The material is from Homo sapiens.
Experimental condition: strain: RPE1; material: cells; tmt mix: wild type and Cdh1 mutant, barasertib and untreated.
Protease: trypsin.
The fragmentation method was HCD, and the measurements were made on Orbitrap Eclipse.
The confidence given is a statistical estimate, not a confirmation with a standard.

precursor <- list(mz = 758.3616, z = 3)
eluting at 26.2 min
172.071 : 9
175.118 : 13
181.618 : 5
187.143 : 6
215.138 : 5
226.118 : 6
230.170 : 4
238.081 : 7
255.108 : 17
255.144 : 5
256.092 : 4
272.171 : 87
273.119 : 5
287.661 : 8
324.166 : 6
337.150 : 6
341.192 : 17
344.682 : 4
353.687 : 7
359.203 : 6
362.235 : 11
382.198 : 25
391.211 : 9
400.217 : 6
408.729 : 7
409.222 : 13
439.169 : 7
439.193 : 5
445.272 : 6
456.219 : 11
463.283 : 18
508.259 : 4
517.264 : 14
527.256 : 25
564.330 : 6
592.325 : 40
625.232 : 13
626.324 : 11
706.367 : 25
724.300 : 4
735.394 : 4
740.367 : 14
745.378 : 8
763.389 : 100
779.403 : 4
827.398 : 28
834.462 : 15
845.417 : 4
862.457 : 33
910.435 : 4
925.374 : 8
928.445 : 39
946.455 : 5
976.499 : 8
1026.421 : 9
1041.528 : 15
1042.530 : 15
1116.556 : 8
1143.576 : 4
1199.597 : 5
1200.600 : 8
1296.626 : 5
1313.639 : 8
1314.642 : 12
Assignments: 172.071 = internal NG | 175.118 = y1 | 187.143 = internal TL-CO | 215.138 = internal TL | 255.108 = internal NGT-H2O | 255.144 = y2-NH3 | 272.171 = y2 | 273.119 = internal NGT | 341.192 = y3-H3PO4 | 362.235 = b1 | 439.169 = y3 | 445.272 = b2-H2O | 456.219 = y4-H3PO4 | 463.283 = b2 | 527.256 = y5-H3PO4 | 564.330 = a3 | 592.325 = b3 | 625.232 = y5 | 626.324 = y6-H3PO4 | 706.367 = b4 | 724.300 = y6 | 735.394 = a5 | 740.367 = y7-H3PO4 | 745.378 = b5-H2O | 763.389 = b5 | 827.398 = y8-H3PO4 | 834.462 = a6 | 862.457 = b6 | 925.374 = y8 | 928.445 = y9-H3PO4 | 976.499 = b7 | 1026.421 = y9 | 1041.528 = y10-H3PO4 | 1042.530 = y10-H3PO4+i | 1116.556 = b9-H2O | 1199.597 = y12-H3PO4 | 1313.639 = y13-H3PO4 | 1314.642 = y13-H3PO4+i
Likeliest peptide: [TMTpro]-GTENGVNGTLTSNVADS[Phospho]PR
Probability correct: 99%
Alternatives: none close
Monoisotopic mass: 2272.0657 Da
Cleavages seen: 14 of 18
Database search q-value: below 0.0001
Organism: Homo sapiens
Measured neutral mass: 2272.063 Da